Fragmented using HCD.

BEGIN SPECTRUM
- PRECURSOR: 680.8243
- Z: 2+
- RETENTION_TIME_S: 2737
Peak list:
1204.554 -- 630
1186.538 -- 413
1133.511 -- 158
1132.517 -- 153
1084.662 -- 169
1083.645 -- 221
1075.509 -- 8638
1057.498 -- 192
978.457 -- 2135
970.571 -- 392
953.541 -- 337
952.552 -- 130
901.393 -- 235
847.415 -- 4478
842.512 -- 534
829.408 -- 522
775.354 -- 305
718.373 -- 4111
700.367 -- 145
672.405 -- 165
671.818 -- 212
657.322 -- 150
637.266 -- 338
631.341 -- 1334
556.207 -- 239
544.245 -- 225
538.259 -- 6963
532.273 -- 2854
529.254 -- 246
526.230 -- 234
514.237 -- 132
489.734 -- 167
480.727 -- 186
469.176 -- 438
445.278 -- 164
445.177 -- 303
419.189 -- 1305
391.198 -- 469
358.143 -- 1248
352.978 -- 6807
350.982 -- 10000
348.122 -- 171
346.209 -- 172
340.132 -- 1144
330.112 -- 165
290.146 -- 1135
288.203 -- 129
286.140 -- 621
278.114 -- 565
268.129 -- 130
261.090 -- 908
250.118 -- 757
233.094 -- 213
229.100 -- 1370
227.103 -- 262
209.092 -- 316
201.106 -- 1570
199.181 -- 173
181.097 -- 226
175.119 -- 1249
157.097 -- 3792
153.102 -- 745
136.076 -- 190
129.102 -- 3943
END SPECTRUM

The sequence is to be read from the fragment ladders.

The neutral mass is 1359.634 Da for the 2+ precursor at m/z 680.8243.

Beginning at water plus a proton (19.018), read the y ions from the C-terminus:
y1 175.119: +156.101 = R
y2 290.146: +115.027 = D
y3 419.189: +129.043 = E
y4 532.273: +113.084 = L/I
y5 631.341: +99.068 = V
y6 718.373: +87.032 = S
y7 847.415: +129.042 = E
y8 978.457: +131.042 = M
y9 1075.509: +97.052 = P
y10 1204.554: +129.045 = E
Whole peptide (MH+) minus the last y ion: 156.09 = a gap (could be R, or G + V, in either order)

b ions, from the N-terminus, starting at a proton (1.007):
b 157.097: +156.090 = a gap (could be R, or G + V, in either order)
b 286.140: +129.043 = E
b 514.237: +228.097 = a gap (could be D + L/I, or E + V, or M + P, or N + N, in either order)
b 1186.538: +672.301 = an open gap
Spacing between the final b ion and MH+ minus water: 156.09 = R

These singly charged ions give only part of the sequence: [156.090]EPMESVLEDR. L stands for leucine or isoleucine, which have the same mass.

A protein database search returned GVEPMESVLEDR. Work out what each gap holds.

Gap 156.090 -> GV (156.090)
The peptide's calculated mass is 1359.634 Da.

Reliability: 0.99
Peak identities: a2 129.102 | b2 157.097 | y1 175.119 | internal-PM-28 201.106 | internal-EP-18 209.092 | internal-EP 227.103 | internal-PM 229.100 | internal-ME-28 233.094 | internal-ME 261.090 | b3-18 268.129 | b3 286.140 | y2 290.146 | internal-MES-18 330.112 | internal-EPM-18 340.132 | internal-MES 348.122 | internal-EPM 358.143 | y3 419.189 | internal-PMES 445.177 | y8-18^2 480.727 | y8^2 489.734 | b5 514.237 | y9-18^2 529.254 | y4 532.273 | y9^2 538.259 | internal-PMESV 544.245 | y5 631.341 | precursor-18^2 671.818 | y6-18 700.367 | y6 718.373 | y7-18 829.408 | y7 847.415 | y8 978.457 | y9-18 1057.498 | y9 1075.509 | b11 1186.538 | y10 1204.554